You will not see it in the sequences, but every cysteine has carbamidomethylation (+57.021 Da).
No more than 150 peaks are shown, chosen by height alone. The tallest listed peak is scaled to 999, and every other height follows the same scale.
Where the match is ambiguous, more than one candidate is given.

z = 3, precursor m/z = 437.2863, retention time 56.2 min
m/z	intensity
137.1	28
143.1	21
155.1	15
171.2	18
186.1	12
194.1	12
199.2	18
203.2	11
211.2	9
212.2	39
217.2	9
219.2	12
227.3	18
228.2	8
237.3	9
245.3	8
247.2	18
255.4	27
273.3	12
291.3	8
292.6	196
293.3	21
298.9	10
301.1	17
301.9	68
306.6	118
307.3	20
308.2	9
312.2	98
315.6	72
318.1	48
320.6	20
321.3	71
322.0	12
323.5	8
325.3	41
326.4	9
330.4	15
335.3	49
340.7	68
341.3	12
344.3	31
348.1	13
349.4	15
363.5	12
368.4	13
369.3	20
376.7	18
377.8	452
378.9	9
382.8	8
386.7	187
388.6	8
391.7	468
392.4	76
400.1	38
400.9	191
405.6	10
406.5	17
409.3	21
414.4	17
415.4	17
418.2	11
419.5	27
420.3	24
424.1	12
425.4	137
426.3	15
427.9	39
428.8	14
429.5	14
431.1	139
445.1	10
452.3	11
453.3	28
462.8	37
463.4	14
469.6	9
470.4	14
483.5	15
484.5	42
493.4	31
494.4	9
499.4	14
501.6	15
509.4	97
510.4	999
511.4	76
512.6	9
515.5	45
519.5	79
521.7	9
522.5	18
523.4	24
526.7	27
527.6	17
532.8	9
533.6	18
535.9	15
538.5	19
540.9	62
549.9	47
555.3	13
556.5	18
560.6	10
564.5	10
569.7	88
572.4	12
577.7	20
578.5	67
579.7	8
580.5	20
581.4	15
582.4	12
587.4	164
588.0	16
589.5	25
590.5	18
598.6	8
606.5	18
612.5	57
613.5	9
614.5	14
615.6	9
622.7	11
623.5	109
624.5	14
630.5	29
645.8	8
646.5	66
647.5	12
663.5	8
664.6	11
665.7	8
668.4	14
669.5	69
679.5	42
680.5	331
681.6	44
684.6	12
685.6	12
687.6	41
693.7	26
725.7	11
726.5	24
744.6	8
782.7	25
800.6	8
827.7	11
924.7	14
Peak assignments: y2 212.2, y6^2 312.2, y3 325.3, b6^2 344.3, b7^2 400.9, y4 453.3, y5 510.4, y5 iso1 511.4, y10^2 519.5, b10^2 549.9, b11-H2O^2 569.7, y11^2 587.4, b5-H2O 612.5, b5-H2O iso1 613.5, y6 623.5, y6 iso1 624.5, b5 630.5, y7 680.5, y7 iso1 681.6, b6 687.6
Matches:
1. K(+8)K(+8)LPFGIGQIGK(+8) | near certain
Modifications: a heavy SILAC label on K1, a heavy SILAC label on K2 and a heavy SILAC label on K12; Calculated mass: 1308.8344 Da; Precursor error: +2.0 ppm; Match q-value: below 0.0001; Protein match: Glycine--tRNA ligase (glyQS, A6QHA8); Residues: 192-203; Observed mass: 1308.837 Da; Order not shown by the fragments: L3-F5, G11-K12

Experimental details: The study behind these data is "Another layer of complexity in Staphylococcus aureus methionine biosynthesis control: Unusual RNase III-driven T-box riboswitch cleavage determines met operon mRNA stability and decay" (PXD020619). Sample source (organism): Staphylococcus aureus subsp. aureus str. Newman. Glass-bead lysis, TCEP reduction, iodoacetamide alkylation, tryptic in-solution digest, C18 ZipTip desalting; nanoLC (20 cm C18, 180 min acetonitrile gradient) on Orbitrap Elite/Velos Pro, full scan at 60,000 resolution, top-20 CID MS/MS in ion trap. The peptides come from proteins digested with trypsin. Fragmented by CID. MS2 resolution: low (0.5 m/z tolerance).